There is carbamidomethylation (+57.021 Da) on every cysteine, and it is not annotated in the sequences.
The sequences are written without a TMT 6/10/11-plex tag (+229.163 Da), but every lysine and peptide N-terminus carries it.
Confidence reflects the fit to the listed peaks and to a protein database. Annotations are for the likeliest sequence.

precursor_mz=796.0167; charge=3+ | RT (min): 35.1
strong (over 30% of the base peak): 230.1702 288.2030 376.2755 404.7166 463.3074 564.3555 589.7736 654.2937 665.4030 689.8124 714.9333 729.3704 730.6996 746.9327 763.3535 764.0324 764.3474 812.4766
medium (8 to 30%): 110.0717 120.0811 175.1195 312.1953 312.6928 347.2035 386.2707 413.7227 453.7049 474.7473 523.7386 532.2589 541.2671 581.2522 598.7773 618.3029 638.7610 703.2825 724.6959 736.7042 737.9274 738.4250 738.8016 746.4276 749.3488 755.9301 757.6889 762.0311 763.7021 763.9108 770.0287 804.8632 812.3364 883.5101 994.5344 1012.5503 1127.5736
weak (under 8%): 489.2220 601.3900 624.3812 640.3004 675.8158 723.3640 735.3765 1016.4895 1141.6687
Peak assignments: y(4) (665.4030), y(3) (564.3555), precursor-H3PO4 3+ (763.3535), y(2) (463.3074), y(5) (812.4766), b(5)-H3PO4 2+ (404.7166), tag ion (230.1702), y(1) (376.2755), y(6) (883.5101), b(11)-H3PO4 2+ (738.8016), b(9)-H3PO4 2+ (638.7610), b(10)-H3PO4 2+ (703.2825), b(8)-H3PO4 2+ (581.2522), b(5) 2+ (453.7049), y(7) (1012.5503), b(3) 2+ (312.6928), b(4)-H3PO4 2+ (347.2035), imm(F) (120.0811), y(12)-H3PO4 2+ (749.3488), b(1) (386.2707), imm(H) (110.0717), y(7)-H2O (994.5344), y(8) (1127.5736), b(7)-H3PO4 2+ (523.7386), b(12)-H3PO4 2+ (812.3364), b(6) 2+ (489.2220), b(3) (624.3812)
Suggested sequence: RTHS(+79.97)DAS(+79.97)DDEAFTTSK (confidence 99%)
Mods: phosphorylation on S4 and phosphorylation on S7
Elemental formula: C87[13C]8H152N24[15N]2O41P2
Theoretical neutral mass: 2385.0293 Da
Error: -0.4 ppm
Matched intensity: 43%
Cleavages seen: 12 of 15
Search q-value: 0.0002
Source protein: Rho GTPase-activating protein 5 (Arhgap5, P97393)

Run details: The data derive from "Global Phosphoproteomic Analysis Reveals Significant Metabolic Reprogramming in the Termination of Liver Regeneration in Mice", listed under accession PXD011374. Sample species: Mus musculus. Liver lysed in 8 M urea, reduced, alkylated and trypsin-digested. Peptides TMT-labelled and pooled, fractionated by high-pH reverse-phase HPLC into 12 fractions, IMAC phosphopeptide enrichment, then LC-MS/MS on a Q Exactive Plus. Experimental condition: material: liver; extract: phosphopeptides (IMAC enrichment). The peptides come from proteins digested with trypsin. MS2 spectra: HCD, acquired on Q Exactive Plus.